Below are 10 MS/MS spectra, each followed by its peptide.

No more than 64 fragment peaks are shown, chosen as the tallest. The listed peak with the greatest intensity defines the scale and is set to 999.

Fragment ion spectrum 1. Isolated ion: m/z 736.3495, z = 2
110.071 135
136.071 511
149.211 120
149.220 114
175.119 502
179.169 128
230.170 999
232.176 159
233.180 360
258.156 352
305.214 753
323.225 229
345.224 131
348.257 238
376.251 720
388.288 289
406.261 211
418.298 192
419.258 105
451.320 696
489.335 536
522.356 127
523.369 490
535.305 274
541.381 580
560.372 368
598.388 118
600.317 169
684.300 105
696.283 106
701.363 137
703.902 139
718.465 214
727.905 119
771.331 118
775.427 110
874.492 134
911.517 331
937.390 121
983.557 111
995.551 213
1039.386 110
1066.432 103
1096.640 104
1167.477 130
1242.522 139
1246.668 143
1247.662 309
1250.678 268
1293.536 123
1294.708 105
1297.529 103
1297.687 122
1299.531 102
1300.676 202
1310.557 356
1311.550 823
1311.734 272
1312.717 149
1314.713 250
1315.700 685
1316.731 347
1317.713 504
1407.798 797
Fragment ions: 451.32 (y1) | 600.32 (y2) | 701.36 (y3) | 937.39 (y5) | 1066.43 (y6) | 406.26 (b1) | 535.31 (b2) | 684.30 (b3) | 771.33 (b4) | 305.21 (whole tag)
Matches:
* [+304.2071]-TEC[+45.9877]STC[+45.9877]K[+304.2071] (90%)
Protein's organism: Mus musculus; Precursor neutral mass: 1470.684 Da

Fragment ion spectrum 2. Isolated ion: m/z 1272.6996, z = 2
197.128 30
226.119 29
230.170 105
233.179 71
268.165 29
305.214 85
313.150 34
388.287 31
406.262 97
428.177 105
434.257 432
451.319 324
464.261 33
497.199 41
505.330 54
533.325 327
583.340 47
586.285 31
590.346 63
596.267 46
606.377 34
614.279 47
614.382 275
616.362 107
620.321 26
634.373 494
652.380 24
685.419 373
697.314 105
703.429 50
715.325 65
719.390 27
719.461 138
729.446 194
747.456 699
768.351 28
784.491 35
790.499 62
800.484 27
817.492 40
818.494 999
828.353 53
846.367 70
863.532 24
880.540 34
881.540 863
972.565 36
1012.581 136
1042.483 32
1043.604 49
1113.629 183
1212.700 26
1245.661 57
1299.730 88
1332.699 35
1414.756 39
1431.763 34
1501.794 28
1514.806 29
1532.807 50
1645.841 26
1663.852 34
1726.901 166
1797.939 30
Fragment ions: 451.32 (y1) | 614.38 (y2) | 685.42 (y3) | 784.49 (y4) | 881.54 (y5) | 1012.58 (y6) | 1113.63 (y7) | 1212.70 (y8) | 1299.73 (y9) | 1414.76 (y10) | 1501.79 (y11) | 1726.90 (y14) | 1797.94 (y15) | 434.26 (b1) | 533.33 (b2) | 634.37 (b3) | 747.46 (b4) | 818.49 (b5) | 972.57 (b7) | 1043.60 (b8) | 1245.66 (b10) | 1332.70 (b11) | 1431.76 (b12) | 1532.81 (b13) | 1663.85 (b14) | 616.36 (b3-H2O) | 729.45 (b4-H2O) | 800.48 (b5-H2O) | 1514.81 (b13-H2O) | 1645.84 (b14-H2O) | 406.26 (a1) | 505.33 (a2) | 606.38 (a3) | 719.46 (a4) | 790.50 (a5) | 197.13 (int. PV) | 226.12 (int. APG) | 268.17 (int. PVA) | 313.15 (int. PGAS) | 428.18 (int. PGASD) | 305.21 (whole tag)
Matches:
* [+304.2071]-EVTLAPGASDSVTMPVAYK[+304.2071] (99%)
Mods: a TMTpro tag on the N-terminus and a TMTpro tag on K19; Protein's organism: Mus musculus; Precursor neutral mass: 2543.385 Da

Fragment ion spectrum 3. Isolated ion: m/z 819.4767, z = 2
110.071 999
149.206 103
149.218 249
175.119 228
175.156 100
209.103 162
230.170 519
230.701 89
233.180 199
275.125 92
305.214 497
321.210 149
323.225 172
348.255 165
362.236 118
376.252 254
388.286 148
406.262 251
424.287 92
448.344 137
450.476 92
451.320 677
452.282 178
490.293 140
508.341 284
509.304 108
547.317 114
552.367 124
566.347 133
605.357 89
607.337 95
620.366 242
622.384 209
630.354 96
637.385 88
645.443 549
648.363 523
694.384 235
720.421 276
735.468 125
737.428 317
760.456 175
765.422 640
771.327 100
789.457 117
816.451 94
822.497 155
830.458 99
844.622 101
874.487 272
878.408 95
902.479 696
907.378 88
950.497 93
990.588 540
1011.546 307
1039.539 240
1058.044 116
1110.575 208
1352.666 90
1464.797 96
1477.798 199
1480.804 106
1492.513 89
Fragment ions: 451.32 (y1) | 508.34 (y2) | 622.38 (y3) | 735.47 (y4) | 822.50 (y5) | 990.59 (y7) | 376.25 (b1) | 490.29 (b2) | 547.32 (b3) | 648.36 (b4) | 816.45 (b6) | 605.36 (y3-NH3) | 630.35 (b4-H2O) | 348.26 (a1) | 620.37 (a4) | 305.21 (whole tag)
Matches:
* [+304.2071]-ANGTPASLNGK[+304.2071] (99%)
Mods: a TMTpro tag on the N-terminus and a TMTpro tag on K11; Protein's organism: Mus musculus; Precursor neutral mass: 1636.939 Da

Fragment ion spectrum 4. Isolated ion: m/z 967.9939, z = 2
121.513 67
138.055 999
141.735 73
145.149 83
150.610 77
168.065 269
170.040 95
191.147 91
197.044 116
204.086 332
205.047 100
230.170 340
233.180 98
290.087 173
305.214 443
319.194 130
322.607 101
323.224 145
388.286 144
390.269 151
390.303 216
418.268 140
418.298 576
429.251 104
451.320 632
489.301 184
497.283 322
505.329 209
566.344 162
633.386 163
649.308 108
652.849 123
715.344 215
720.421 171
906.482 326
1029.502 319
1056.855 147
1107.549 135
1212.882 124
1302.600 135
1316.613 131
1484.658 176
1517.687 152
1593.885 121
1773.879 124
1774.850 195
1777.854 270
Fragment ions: 451.32 (y1) | 566.34 (y2) | 715.34 (y3) | 1029.50 (y6) | 1302.60 (y9) | 1517.69 (y11) | 418.30 (b1) | 505.33 (b2) | 633.39 (b3) | 720.42 (b4) | 906.48 (b6) | 1107.55 (b8) | 1484.66 (b11) | 390.30 (a1) | 305.21 (whole tag)
Matches:
* [+304.2071]-LSQSADSNLC[+45.9877]DK[+304.2071] (90%)
Protein's organism: Mus musculus; Precursor neutral mass: 1933.973 Da

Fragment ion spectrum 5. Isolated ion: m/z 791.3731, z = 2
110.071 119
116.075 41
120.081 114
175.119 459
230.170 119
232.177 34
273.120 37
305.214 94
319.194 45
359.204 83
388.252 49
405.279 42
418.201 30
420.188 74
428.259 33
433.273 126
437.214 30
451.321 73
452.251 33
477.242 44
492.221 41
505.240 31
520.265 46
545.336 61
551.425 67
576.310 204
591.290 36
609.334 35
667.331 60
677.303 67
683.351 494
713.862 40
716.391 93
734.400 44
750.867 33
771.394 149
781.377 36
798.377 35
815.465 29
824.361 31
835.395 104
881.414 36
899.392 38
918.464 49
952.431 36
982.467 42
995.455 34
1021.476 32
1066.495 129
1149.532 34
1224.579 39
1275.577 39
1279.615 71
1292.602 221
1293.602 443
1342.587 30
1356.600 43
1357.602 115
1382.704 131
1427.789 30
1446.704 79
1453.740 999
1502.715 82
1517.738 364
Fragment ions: 175.12 (y1) | 437.21 (y3) | 683.35 (y5) | 798.38 (y6) | 452.25 (b1) | 899.39 (b5) | 1292.60 (b8) | 273.12 (y2-NH3) | 420.19 (y3-NH3) | 881.41 (y7-CH4SO) | 995.46 (y8-CH4SO) | 1066.50 (y9-CH4SO) | 835.40 (b5-CH4SO) | 982.47 (b6-CH4SO) | 1275.58 (b8-NH3) | 609.33 (a3) | 120.08 (imm F) | 305.21 (whole tag)
Matches:
* [+304.2071]-M[+15.9949]ANM[+15.9949]DFVFDR (99%)
Mods: a TMTpro tag on the N-terminus, oxidation on M1 and oxidation on M4; Precursor neutral mass: 1580.732 Da

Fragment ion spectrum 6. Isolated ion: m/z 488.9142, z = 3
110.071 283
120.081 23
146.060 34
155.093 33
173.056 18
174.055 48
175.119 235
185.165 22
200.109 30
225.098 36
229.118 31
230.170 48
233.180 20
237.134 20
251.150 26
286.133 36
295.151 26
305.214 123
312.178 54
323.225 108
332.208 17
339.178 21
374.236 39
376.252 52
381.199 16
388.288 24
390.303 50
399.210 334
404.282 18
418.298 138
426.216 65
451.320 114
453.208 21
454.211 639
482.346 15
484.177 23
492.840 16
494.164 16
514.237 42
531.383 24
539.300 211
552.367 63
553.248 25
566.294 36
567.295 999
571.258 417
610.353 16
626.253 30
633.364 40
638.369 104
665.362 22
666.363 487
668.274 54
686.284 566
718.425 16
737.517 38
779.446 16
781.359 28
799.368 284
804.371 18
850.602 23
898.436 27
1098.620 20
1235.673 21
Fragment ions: 175.12 (y1) | 312.18 (y2) | 399.21 (y3) | 200.11 (y3++) | 514.24 (y4) | 571.26 (y5) | 286.13 (y5++) | 686.28 (y6) | 799.37 (y7) | 898.44 (y8) | 454.21 (b1) | 567.30 (b2) | 666.36 (b3) | 779.45 (b4) | 295.15 (y2-NH3) | 381.20 (y3-H2O) | 553.25 (y5-H2O) | 668.27 (y6-H2O) | 781.36 (y7-H2O) | 426.22 (a1) | 539.30 (a2) | 638.37 (a3) | 173.06 (int. DG) | 225.10 (int. SH) | 229.12 (int. LD) | 110.07 (imm H) | 305.21 (whole tag)
Matches:
* [+304.2071]-C[+45.9877]LVLDGDSHR (90%)
Protein's organism: Mus musculus; Precursor neutral mass: 1463.721 Da

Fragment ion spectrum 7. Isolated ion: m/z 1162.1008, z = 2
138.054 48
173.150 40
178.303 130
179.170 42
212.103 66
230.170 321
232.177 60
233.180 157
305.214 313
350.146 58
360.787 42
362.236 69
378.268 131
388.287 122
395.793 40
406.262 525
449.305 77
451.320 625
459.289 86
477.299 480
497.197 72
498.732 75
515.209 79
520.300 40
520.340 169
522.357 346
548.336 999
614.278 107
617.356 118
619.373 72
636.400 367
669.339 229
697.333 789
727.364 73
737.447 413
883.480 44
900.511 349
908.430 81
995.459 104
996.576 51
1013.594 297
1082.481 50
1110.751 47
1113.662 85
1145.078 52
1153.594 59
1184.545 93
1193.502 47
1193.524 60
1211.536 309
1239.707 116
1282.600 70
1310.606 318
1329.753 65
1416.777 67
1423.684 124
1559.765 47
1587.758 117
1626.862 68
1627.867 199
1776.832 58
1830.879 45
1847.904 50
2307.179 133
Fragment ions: 451.32 (y1) | 522.36 (y2) | 636.40 (y3) | 737.45 (y4) | 900.51 (y5) | 1013.59 (y6) | 1626.86 (y12) | 406.26 (b1) | 477.30 (b2) | 548.34 (b3) | 697.33 (b4) | 908.43 (b6) | 995.46 (b7) | 1211.54 (b9) | 1310.61 (b10) | 1423.68 (b11) | 619.37 (y3-NH3) | 883.48 (y5-NH3) | 996.58 (y6-NH3) | 459.29 (b2-H2O) | 1193.52 (b9-H2O) | 378.27 (a1) | 449.31 (a2) | 520.34 (a3) | 669.34 (a4) | 1282.60 (a10) | 1153.59 (prec-NH3++) | 212.10 (int. PN) | 515.21 (int. PNSSE) | 614.28 (int. PNSSEV) | 305.21 (whole tag)
Matches:
* [+304.2071]-TAAC[+45.9877]PNSSEVLYTNAK[+304.2071] (90%)
Protein's organism: Mus musculus; Precursor neutral mass: 2322.187 Da

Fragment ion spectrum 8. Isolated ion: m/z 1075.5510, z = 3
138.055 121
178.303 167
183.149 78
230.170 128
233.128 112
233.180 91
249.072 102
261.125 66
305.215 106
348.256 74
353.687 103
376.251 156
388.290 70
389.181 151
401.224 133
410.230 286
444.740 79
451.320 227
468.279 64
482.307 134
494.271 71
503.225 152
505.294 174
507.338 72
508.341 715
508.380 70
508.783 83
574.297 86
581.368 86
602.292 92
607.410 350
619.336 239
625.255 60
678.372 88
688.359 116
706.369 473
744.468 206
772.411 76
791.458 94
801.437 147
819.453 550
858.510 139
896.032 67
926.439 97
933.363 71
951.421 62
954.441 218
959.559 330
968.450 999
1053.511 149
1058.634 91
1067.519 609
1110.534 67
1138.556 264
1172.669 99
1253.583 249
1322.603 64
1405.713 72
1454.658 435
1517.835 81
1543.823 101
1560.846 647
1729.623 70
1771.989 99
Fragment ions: 451.32 (y1) | 508.34 (y2) | 607.41 (y3) | 744.47 (y4) | 858.51 (y5) | 959.56 (y6) | 1058.63 (y7) | 1172.67 (y8) | 1560.85 (y11) | 376.25 (b1) | 505.29 (b2) | 619.34 (b3) | 706.37 (b4) | 819.45 (b5) | 968.45 (b6) | 1067.52 (b7) | 1138.56 (b8) | 1253.58 (b9) | 1454.66 (b11) | 1543.82 (y11-NH3) | 772.41 (y11-NH3++) | 688.36 (b4-H2O) | 801.44 (b5-H2O) | 951.42 (b6-NH3) | 1322.60 (b10-H2O) | 348.26 (a1) | 678.37 (a4) | 791.46 (a5) | 233.13 (int. PY-CO) | 249.07 (int. C[+45.9877]V) | 261.13 (int. PY) | 389.18 (int. PYQ) | 503.23 (int. PYQN) | 602.29 (int. PYQNV) | 305.22 (whole tag)
Matches:
* [+304.2071]-AENSIC[+45.9877]VADSNPLPYQNVTNHVGK[+304.2071] (90%)
Protein's organism: Mus musculus; Precursor neutral mass: 3223.631 Da

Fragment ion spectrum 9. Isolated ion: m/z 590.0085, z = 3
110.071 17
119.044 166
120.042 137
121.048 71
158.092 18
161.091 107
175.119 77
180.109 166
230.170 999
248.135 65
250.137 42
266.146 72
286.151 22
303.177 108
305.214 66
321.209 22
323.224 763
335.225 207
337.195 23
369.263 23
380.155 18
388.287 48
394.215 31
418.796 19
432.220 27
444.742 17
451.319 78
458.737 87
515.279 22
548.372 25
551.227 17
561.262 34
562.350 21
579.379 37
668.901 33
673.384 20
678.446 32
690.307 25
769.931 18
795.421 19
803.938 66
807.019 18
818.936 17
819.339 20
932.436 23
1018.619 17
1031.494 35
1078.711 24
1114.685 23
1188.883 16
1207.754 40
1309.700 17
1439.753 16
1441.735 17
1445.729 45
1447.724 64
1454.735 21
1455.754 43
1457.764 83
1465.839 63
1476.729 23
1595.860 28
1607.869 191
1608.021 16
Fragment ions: 175.12 (y1) | 303.18 (y2) | 432.22 (y3) | 561.26 (y4) | 690.31 (y5) | 932.44 (y7) | 1031.49 (y8) | 369.26 (b1++) | 418.80 (b2++) | 1078.71 (b4) | 1207.75 (b5) | 668.90 (b6++) | 1465.84 (b7) | 158.09 (y1-NH3) | 286.15 (y2-NH3) | 305.21 (whole tag)
Matches:
* [+304.2071]-K[+304.2071]VLEEEEQR (90%)
Mods: a TMTpro tag on the N-terminus and a TMTpro tag on K1; Protein's organism: Mus musculus; Precursor neutral mass: 1767.004 Da

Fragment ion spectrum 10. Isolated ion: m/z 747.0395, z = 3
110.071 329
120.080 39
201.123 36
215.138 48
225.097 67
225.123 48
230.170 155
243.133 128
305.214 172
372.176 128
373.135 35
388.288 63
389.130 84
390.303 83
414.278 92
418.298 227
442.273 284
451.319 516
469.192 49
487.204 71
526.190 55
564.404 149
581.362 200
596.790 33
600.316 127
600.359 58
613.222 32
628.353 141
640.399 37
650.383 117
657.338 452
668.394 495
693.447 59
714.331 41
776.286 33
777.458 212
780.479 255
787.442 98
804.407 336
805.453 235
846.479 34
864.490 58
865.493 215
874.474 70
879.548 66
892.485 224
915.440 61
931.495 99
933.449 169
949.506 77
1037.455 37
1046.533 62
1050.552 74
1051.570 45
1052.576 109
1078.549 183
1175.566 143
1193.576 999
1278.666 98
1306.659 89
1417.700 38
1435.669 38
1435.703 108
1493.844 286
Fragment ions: 451.32 (y1) | 600.32 (y2) | 657.34 (y3) | 804.41 (y4) | 933.45 (y5) | 1046.53 (y6) | 418.30 (b1) | 581.36 (b2) | 668.39 (b3) | 805.45 (b4) | 892.49 (b5) | 949.51 (b6) | 1078.55 (b7) | 1193.58 (b8) | 1306.66 (b9) | 1435.70 (b10) | 915.44 (y5-H2O) | 650.38 (b3-H2O) | 787.44 (b4-H2O) | 874.47 (b5-H2O) | 931.50 (b6-H2O) | 1175.57 (b8-H2O) | 1417.70 (b10-H2O) | 390.30 (a1) | 640.40 (a3) | 777.46 (a4) | 864.49 (a5) | 1050.55 (a7) | 1278.67 (a9) | 215.14 (int. IE-CO) | 225.10 (int. SH) | 225.12 (int. IE-H2O) | 243.13 (int. IE) | 389.13 (int. SGED) | 487.20 (int. EDIE) | 110.07 (imm H) | 120.08 (imm F) | 305.21 (whole tag)
Matches:
* [+304.2071]-IYSHSGEDIEFGC[+45.9877]K[+304.2071] (90%)
Protein's organism: Mus musculus; Precursor neutral mass: 2238.097 Da

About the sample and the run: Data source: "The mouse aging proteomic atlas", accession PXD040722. Taxon: Mus musculus. Digestion enzyme: trypsin. Instrument of acquisition: Orbitrap Fusion Lumos.